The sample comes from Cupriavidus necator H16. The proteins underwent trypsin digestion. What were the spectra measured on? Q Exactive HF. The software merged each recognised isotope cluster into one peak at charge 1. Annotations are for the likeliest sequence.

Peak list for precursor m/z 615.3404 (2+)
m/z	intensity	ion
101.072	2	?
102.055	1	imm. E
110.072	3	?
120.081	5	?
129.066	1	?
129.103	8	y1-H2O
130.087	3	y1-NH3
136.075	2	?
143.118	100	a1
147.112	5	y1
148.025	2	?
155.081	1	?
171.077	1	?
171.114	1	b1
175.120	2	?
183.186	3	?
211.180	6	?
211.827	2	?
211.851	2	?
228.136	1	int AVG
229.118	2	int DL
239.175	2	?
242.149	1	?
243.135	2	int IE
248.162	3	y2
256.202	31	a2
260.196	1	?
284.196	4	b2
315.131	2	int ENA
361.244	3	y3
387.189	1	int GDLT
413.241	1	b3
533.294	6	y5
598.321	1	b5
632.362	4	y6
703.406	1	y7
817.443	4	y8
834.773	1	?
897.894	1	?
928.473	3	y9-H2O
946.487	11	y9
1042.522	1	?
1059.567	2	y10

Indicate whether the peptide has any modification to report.
Yes, as follows: carbamidomethylation on the N-terminus.

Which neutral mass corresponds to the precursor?
1228.666 Da, from (m/z − 1.00728) × 2.

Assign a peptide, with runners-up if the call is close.
1) [Carbamidomethyl]-IIENAVGDLTK 90%